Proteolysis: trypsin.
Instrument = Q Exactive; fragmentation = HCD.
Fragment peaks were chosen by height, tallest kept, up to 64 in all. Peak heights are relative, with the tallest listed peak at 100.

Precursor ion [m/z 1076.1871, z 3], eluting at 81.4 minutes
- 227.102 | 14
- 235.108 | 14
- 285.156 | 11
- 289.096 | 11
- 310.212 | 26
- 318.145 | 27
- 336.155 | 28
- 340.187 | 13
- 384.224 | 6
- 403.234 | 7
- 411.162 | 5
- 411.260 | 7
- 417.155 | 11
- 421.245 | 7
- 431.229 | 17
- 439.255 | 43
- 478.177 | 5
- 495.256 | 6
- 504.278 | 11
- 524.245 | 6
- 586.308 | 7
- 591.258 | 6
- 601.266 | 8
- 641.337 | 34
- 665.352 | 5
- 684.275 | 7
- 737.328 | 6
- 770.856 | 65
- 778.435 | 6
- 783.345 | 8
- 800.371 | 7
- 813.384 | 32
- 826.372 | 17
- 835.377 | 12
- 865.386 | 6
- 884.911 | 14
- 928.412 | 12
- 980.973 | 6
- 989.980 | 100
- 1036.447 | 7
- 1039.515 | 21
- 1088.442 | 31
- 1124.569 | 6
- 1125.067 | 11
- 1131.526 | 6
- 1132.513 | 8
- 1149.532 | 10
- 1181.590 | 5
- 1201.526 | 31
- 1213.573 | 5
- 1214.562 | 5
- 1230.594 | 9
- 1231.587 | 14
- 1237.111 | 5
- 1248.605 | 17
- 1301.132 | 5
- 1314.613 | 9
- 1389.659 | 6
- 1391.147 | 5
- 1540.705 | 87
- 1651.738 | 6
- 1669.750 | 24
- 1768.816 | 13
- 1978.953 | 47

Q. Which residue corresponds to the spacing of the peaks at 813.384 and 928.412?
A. The two peaks differ by 115.028; this matches aspartate (D), residue mass 115.027.

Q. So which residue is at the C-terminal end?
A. Arginine (R)

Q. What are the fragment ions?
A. int(EP) = 227.102 | b2 = 235.108 | int(NGL) = 285.156 | int(C[Carbamidomethyl]Q) = 289.096 | int(LVP) = 310.212 | b3-H2O = 318.145 | b3 = 336.155 | int(PEI) = 340.187 | int(NGLV) = 384.224 | int(C[Carbamidomethyl]QQ) = 417.155 | b4-H2O = 431.229 | int(PIVE) = 439.255 | y4 = 504.278 | b5-H2O = 591.258 | y10++ = 601.266 | y5 = 641.337 | int(PIVEPE) = 665.352 | b6 = 737.328 | y13++ = 770.856 | y7 = 813.384 | y14-H2O++ = 826.372 | y14++ = 835.377 | b7 = 865.386 | y15++ = 884.911 | y8 = 928.412 | y17-H2O++ = 980.973 | y17++ = 989.980 | b9 = 1036.447 | y18++ = 1039.515 | y9 = 1088.442 | y20++ = 1124.569 | y20++ M+1 = 1125.067 | b10-H2O = 1131.526 | b10-NH3 = 1132.513 | b10 = 1149.532 | y21++ = 1181.590 | y10 = 1201.526 | b11-H2O = 1230.594 | b11-NH3 = 1231.587 | y22-NH3++ = 1237.111 | b11 = 1248.605 | y23-NH3++ = 1301.132 | y11 = 1314.613 | y24++ = 1389.659 | y13 = 1540.705 | y14-H2O = 1651.738 | y14 = 1669.750 | y15 = 1768.816 | y17 = 1978.953

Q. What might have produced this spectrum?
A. YATIC[Carbamidomethyl]QQNGLVPIVEPEILC[Carbamidomethyl]DGDHSLER, probability 0.99

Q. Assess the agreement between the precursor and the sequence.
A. Using the theoretical m/z of 1076.1884, one obtains an error of -1.2 ppm.

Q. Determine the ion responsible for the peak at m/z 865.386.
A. m/z 865.386 is identified as b7, representing the first 7 residues (YATICQQ), charge 1+.

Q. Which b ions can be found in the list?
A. b2, b3, b6, b7, b9, b10 and b11.